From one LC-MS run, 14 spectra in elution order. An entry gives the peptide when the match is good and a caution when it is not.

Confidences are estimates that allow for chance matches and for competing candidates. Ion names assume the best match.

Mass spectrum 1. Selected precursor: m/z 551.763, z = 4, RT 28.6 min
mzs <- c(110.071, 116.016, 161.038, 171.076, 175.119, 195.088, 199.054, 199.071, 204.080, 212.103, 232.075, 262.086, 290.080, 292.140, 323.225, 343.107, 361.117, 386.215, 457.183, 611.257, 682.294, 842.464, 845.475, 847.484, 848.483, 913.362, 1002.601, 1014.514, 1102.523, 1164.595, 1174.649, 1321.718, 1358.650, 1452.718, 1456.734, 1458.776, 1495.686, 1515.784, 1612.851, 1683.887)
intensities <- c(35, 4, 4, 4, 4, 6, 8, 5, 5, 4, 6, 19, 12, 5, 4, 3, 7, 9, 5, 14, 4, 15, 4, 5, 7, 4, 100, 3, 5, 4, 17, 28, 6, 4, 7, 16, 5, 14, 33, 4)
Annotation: y7 at 1002.601, immonium H at 110.071, y13 at 1612.851, y10 at 1321.718, a2 at 262.086, y9 at 1174.649, y11 at 1458.776, int. PGHFGD at 611.257, b2 at 290.080, y4 at 386.215, b3 at 361.117, int. AC(cam) at 232.075, int. GH at 195.088, int. PGH at 292.140, int. AC(cam)-CO at 204.080, int. HFGD at 457.183, prec++ at 1102.523, int. PGG at 212.103, y1 at 175.119, y14 at 1683.887, b3-H2O at 343.107
Matches:
1. C(cam)EAC(cam)APGHFGDPSK(tmtpro)PGGR 0.99

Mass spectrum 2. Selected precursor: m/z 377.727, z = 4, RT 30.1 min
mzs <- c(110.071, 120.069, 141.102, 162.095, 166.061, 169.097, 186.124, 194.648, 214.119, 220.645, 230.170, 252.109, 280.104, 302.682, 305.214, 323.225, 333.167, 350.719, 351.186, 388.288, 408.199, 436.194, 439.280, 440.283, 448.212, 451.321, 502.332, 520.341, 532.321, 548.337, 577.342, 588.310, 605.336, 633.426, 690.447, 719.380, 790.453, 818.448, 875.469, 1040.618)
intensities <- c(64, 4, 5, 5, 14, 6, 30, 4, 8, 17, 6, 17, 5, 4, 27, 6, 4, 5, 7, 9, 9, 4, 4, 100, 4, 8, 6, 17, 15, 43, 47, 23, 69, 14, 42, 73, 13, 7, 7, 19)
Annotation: a1 at 440.283, b3 at 719.380, b2 at 605.336, immonium H at 110.071, a2 at 577.342, y4 at 690.447, int. NV-CO at 186.124, tag ion at 305.214, y7 at 1040.618, y2 at 520.341, int. HN at 252.109, y3 at 633.426, a4 at 790.453, int. HNVG at 408.199, int. NV at 214.119, y1 at 451.321, b5 at 875.469, b3-H2O++ at 351.186, b4 at 818.448, y2-H2O at 502.332
Matches:
1. (tmtpro)-YHNVGLS(-h2o)K(tmtpro) 0.90

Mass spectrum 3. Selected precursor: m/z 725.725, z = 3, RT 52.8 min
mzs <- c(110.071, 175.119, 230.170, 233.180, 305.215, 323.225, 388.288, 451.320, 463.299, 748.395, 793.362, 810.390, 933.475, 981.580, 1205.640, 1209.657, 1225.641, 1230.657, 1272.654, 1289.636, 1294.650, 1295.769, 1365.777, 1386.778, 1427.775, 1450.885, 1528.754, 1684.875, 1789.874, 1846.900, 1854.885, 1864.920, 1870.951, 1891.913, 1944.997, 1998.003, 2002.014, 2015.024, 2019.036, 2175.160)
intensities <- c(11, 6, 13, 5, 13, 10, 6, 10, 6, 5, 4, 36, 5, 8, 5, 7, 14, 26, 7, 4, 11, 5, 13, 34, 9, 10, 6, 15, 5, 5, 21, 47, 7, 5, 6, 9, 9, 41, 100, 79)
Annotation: prec at 2175.160, y8 at 810.390, y14 at 1684.875, tag ion at 305.215, b7 at 1365.777, y11 at 1427.775, y1 at 175.119, a1 at 463.299, b6 at 933.475, b4 at 748.395, y8-NH3 at 793.362
Matches:
1. (tmtpro)-WGAEGQK(tmtpro)PGFGYGGR 0.85

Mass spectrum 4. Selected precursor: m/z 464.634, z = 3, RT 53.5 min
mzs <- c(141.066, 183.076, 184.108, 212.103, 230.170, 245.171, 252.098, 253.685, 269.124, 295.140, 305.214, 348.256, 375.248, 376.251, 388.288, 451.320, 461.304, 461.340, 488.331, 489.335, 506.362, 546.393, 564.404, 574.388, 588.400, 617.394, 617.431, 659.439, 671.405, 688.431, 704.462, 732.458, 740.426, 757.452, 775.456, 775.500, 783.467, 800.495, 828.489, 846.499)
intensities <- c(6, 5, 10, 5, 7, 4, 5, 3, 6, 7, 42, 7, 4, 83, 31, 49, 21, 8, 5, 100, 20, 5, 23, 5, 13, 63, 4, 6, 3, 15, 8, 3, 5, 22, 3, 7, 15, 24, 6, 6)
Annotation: -
Matches: unidentified

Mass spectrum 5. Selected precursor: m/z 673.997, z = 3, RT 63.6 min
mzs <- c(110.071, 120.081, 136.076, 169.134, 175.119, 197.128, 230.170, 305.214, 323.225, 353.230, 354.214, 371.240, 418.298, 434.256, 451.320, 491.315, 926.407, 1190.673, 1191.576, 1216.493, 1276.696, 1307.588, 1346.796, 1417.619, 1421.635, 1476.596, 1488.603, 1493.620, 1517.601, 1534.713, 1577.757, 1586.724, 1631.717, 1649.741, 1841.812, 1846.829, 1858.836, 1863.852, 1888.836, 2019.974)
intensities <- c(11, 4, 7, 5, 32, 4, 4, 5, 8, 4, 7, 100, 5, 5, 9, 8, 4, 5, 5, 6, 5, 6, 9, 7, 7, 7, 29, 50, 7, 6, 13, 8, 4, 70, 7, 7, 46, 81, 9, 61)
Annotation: y3 at 371.240, b11 at 1649.741, prec at 2019.974, y1 at 175.119, y13 at 1586.724, immonium Y at 136.076, y3-NH3 at 354.214, b8 at 1307.588, b10 at 1534.713, b1 at 434.256, tag ion at 305.214, b11-H2O at 1631.717, y3-H2O at 353.230
Matches:
1. (tmtpro)-EIC(cam)NAYTELNDPVR + a sodium ion in place of a proton (+21.982 Da) (site open) 0.25

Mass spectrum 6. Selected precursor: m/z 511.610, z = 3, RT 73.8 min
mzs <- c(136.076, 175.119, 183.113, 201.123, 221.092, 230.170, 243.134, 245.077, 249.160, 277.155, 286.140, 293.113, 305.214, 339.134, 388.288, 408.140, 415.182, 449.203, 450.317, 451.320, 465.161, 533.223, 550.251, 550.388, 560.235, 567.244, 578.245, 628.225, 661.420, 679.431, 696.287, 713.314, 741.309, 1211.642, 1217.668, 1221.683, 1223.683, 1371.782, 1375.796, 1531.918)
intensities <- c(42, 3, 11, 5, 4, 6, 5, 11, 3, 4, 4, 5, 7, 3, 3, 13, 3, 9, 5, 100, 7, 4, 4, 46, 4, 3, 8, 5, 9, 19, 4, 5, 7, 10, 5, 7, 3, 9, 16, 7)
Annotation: y1 at 451.320, y2 at 550.388, immonium Y at 136.076, y3 at 679.431, int. DEY at 408.140, int. DE at 245.077, y3-H2O at 661.420, b4 at 449.203, b5 at 578.245, tag ion at 305.214, b6 at 741.309, a6 at 713.314, int. LE at 243.134, int. EY at 293.113, a5 at 550.251, int. GID at 286.140, b2 at 221.092, b5-H2O at 560.235, int. YL at 277.155, int. YL-CO at 249.160, int. GIDE at 415.182
Matches:
1. YGIDEYLEVK(tmtpro) 0.99

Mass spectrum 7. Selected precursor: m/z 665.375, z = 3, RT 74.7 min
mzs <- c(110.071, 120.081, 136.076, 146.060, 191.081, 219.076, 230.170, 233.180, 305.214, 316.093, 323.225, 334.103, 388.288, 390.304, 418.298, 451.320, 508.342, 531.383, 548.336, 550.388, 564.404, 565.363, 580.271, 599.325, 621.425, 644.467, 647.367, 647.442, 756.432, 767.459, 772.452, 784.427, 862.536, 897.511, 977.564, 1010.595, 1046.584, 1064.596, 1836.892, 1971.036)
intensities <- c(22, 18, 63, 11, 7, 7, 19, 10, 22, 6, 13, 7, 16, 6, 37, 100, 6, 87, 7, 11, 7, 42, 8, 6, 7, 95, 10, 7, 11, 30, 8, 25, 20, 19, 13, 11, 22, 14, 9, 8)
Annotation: y1 at 451.320, b3 at 644.467, b2 at 531.383, immonium Y at 136.076, y2 at 565.363, b1 at 418.298, y4 at 767.459, tag ion at 305.214, b6-H2O at 1046.584, b4 at 862.536, b6 at 1064.596, b5 at 977.564, y2-NH3 at 548.336, int. W(diox)D at 334.103, a1 at 390.304
Matches:
1. (tmtpro)-LIIW(diox)DSYTTNK(tmtpro) 0.90

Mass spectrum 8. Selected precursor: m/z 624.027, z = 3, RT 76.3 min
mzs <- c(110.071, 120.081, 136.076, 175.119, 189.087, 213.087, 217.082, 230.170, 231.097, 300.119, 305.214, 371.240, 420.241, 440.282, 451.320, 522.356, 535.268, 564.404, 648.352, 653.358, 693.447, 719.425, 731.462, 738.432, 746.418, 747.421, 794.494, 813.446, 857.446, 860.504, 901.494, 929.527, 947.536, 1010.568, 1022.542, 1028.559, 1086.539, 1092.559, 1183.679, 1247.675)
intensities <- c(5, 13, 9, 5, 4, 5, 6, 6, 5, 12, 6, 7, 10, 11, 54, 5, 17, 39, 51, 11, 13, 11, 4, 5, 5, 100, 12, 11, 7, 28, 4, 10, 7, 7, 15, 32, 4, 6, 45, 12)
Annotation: b4 at 747.421, y1 at 451.320, b3 at 648.352, y2 at 564.404, b5 at 860.504, b2 at 535.268, y3 at 693.447, y4 at 794.494, a4 at 719.425, b6-H2O at 929.527, b1 at 420.241, b6 at 947.536, y6 at 1010.568, int. SE at 217.082, tag ion at 305.214, int. ET at 231.097, int. ET-H2O at 213.087, int. SE-CO at 189.087
Matches:
1. (tmtpro)-N(deam)DLVISETELK(tmtpro) 0.99

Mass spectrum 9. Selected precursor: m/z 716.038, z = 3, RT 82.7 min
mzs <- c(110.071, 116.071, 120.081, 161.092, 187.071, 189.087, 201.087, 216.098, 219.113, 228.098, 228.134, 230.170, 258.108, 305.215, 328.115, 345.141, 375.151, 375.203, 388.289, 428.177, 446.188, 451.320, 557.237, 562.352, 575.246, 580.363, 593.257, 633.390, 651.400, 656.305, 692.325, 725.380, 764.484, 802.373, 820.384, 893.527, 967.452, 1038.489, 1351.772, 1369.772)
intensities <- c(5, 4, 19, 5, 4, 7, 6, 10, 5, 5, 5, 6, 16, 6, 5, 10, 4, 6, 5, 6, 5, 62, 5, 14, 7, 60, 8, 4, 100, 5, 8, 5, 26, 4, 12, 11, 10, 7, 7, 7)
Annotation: y3 at 651.400, y1 at 451.320, y2 at 580.363, y4 at 764.484, immonium F at 120.081, int. QE at 258.108, y2-H2O at 562.352, b8 at 820.384, y5 at 893.527, int. SQ at 216.098, b9 at 967.452, int. SQE at 345.141, b6 at 593.257, b7 at 692.325, b6-H2O at 575.246, b2 at 189.087, b10 at 1038.489, tag ion at 305.215, int. FVQ at 375.203, b5-H2O at 428.177, int. EA at 201.087, a2 at 161.092, int. VQ at 228.134, b3-H2O at 228.098, b5 at 446.188, int. AF at 219.113, y3-H2O at 633.390, b4 at 375.151, b8-H2O at 802.373, int. GE at 187.071
Matches:
1. STGEAFVQFASQEIAEK(tmtpro) 0.99

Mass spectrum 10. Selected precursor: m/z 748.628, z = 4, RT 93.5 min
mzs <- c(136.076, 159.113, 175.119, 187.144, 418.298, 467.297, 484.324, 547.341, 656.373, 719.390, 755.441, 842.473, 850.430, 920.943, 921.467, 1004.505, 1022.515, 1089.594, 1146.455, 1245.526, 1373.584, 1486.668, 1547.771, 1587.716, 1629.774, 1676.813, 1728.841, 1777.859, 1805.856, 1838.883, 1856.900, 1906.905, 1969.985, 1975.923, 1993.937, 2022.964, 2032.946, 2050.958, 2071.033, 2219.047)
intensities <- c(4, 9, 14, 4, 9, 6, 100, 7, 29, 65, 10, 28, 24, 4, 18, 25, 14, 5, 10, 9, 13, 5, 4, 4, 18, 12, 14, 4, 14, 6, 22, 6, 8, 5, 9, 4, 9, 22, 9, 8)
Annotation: -
Matches: no confident match

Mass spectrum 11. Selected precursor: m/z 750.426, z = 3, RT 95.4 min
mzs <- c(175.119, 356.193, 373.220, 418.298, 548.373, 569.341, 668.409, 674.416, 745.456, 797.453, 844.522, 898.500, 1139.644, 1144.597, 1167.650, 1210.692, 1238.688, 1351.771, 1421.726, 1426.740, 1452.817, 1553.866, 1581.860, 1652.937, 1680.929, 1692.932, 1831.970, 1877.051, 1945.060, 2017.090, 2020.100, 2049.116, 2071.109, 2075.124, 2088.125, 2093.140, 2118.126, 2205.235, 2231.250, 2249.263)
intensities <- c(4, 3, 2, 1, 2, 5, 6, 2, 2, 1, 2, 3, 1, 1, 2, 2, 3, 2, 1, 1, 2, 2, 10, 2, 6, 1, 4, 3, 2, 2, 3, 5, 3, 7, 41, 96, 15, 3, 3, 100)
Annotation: -
Matches: none found

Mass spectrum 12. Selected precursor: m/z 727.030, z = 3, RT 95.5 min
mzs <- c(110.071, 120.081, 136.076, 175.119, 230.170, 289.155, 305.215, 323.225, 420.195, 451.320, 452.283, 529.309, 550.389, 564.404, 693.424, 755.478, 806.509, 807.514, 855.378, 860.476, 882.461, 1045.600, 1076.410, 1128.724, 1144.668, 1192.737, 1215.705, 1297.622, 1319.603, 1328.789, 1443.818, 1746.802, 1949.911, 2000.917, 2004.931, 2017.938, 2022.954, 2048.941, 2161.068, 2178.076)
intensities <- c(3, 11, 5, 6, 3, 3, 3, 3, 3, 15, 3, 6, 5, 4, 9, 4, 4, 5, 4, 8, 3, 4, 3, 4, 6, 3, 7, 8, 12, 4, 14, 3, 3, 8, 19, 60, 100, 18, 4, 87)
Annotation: y11 at 1297.622, y1 at 175.119, immonium Y at 136.076, y7 at 855.378, b5 at 882.461, tag ion at 305.215, y15 at 1746.802
Matches:
1. (tmtpro)-QALQDLLSEYMNNTGR and a sodium ion in place of a proton (+21.982 Da), position not fixed by the fragments 0.35

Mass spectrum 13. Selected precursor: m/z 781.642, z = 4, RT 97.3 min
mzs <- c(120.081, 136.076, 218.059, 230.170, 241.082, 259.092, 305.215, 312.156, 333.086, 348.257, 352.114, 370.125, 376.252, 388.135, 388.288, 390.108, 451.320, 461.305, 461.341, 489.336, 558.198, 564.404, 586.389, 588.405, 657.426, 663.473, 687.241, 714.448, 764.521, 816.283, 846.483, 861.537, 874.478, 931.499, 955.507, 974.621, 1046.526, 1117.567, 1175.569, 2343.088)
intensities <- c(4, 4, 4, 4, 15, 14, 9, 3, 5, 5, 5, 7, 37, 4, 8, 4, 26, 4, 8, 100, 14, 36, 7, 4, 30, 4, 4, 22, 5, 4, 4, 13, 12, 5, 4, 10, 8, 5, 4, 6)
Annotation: b2 at 489.336, b1 at 376.252, y2 at 564.404, b4 at 657.426, y1 at 451.320, b5 at 714.448, int. EE-H2O at 241.082, int. EE at 259.092, int. PAGC(cam)GD at 558.198, y5 at 861.537, b6 at 874.478, y6 at 974.621, tag ion at 305.215, b8 at 1046.526, a2 at 461.341, b3 at 586.389, int. EEE-H2O at 370.125, b7 at 931.499, y4 at 764.521, a1 at 348.257, int. C(cam)GD at 333.086, int. EEE at 388.135, b9 at 1175.569, int. GC(cam)GD at 390.108, y3 at 663.473, a6 at 846.483, int. GC(cam) at 218.059, int. LD(-h2o)T at 312.156
Matches:
1. (tmtpro)-AIPAGC(cam)GDEEEEEEESILD(-h2o)TVLK(tmtpro) 0.85

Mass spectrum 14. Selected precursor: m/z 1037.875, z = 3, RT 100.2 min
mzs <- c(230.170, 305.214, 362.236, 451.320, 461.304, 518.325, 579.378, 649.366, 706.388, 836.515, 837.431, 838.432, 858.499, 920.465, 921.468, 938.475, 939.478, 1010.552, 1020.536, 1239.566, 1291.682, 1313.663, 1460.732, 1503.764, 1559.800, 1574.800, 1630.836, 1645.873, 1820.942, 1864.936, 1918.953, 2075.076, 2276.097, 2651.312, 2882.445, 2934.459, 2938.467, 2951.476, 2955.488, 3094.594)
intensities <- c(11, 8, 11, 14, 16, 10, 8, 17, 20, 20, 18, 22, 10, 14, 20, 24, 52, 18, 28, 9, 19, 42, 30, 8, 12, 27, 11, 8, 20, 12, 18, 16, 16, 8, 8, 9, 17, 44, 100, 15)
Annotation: y9 at 1313.663, y10 at 1460.732, b7 at 938.475, b5 at 706.388, y5 at 836.515, b6 at 837.431, b4 at 649.366, b2 at 461.304, y16 at 2075.076, b19 at 2276.097, y1 at 451.320, b7-H2O at 920.465, y11 at 1559.800, y14 at 1864.936, b1 at 362.236, y12 at 1630.836, b3 at 518.325, y22 at 2651.312, y2 at 579.378, tag ion at 305.214
Matches:
1. (tmtpro)-GVGMGMTVPISFAVFPNEDGSLQK(tmtpro) + a sodium ion in place of a proton (+21.982 Da) (site open) 0.90

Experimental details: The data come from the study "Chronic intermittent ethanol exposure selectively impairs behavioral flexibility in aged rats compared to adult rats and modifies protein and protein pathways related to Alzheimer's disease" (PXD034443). This sample is of Rattus norvegicus origin. Sample conditions: material: hippocampus; time: young adult (8 weeks old at start); tmt mix: ethanol gavage and water gavage rats; fraction: 14. Cleaved with trypsin. For these measurements the instrument was Q Exactive HF.